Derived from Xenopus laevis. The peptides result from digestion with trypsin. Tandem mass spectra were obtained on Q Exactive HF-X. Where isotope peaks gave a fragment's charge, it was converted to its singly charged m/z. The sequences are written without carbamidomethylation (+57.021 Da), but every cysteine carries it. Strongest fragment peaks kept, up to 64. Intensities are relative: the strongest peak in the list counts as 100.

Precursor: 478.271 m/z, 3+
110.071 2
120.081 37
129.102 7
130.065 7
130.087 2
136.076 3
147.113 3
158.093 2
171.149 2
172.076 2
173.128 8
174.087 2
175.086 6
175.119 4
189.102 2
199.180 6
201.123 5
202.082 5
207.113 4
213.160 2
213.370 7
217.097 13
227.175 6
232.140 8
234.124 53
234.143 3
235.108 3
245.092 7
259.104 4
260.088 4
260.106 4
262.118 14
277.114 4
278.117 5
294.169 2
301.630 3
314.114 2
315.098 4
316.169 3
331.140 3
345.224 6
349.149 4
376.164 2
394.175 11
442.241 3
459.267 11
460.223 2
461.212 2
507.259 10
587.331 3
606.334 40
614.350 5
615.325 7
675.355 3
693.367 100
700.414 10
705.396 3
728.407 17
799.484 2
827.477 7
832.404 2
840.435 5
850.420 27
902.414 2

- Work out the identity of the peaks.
  y_1 = 147.113; y_2 = 234.143; y_3 = 394.175; y_4 = 507.259; y_6 = 705.396; b_5 = 615.325; b_6 = 728.407; b_7 = 827.477; y_1-H2O = 129.102; y_1-NH3 = 130.087; y_3-H2O = 376.164; a_5 = 587.331; a_6 = 700.414; a_7 = 799.484; internal VICS = 460.223; imm. F = 120.081

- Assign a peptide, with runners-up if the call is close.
  VDRPFLVVICSK
Confidence in the match: 99%

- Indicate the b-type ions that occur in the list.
  b5, b6 and b7.